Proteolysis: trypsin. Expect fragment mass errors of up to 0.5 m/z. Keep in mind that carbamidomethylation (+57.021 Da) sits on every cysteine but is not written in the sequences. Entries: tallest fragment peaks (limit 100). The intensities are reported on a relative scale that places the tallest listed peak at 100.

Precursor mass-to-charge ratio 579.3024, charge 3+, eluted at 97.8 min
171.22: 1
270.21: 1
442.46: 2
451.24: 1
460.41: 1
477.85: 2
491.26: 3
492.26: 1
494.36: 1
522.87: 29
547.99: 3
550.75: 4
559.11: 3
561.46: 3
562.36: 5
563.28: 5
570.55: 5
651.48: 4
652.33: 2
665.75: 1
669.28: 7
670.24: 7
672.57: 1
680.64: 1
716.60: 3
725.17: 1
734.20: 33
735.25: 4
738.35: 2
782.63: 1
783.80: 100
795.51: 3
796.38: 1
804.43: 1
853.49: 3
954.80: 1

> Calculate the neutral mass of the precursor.
Neutral mass: 1734.885 Da; formula: (m/z − 1.00728) × 3.

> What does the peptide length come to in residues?
Number of residues: 15.

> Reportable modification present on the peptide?
No reportable modification.

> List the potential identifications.
GLVENELKAMEEFVK - 0.99

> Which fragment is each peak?
783.80 [y13++], 734.20 [y12++], 522.87 [y13+++], 669.28 [y11++], 651.48 [y5], 491.26 [y8++], 795.51 [b14++], 547.99 [y9++], 853.49 [y7], 738.35 [b7-NH3], 477.85 [b9++], 652.33 [y5 isotope]

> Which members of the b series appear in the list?
b9 and b14.